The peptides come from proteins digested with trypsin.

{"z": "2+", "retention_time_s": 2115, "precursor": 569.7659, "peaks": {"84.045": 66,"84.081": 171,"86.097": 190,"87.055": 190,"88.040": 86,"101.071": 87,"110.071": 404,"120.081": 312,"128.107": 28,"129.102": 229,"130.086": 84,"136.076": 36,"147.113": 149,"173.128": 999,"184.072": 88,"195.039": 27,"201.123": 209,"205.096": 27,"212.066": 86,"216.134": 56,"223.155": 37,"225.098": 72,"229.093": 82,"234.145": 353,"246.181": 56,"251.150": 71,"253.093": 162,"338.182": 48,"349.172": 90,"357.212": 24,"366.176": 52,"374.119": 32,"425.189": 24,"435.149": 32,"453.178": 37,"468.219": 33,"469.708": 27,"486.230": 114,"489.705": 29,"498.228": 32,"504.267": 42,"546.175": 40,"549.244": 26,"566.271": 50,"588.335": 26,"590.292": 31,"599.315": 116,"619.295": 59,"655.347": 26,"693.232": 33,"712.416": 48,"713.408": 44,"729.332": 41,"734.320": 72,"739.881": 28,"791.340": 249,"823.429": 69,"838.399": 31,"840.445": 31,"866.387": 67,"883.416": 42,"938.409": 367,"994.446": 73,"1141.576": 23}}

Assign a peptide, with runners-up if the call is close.
- SIFGDDEEVK, probability 0.99

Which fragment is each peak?
* 84.045 = Imm-E-H2O
* 84.081 = Imm-K-NH3
* 86.097 = Imm-L/I
* 88.040 = Imm-D
* 120.081 = Imm-F
* 129.102 = y_1-H2O
* 130.086 = y_1-NH3
* 147.113 = y_1
* 173.128 = a_2
* 201.123 = b_2
* 205.096 = FG internal
* 246.181 = y_2
* 357.212 = y_3-H2O
* 374.119 = DEE internal
* 435.149 = FGDD internal
* 469.708 = y_8 2+
* 504.267 = y_4
* 619.295 = y_5
* 734.320 = y_6
* 791.340 = y_7
* 938.409 = y_8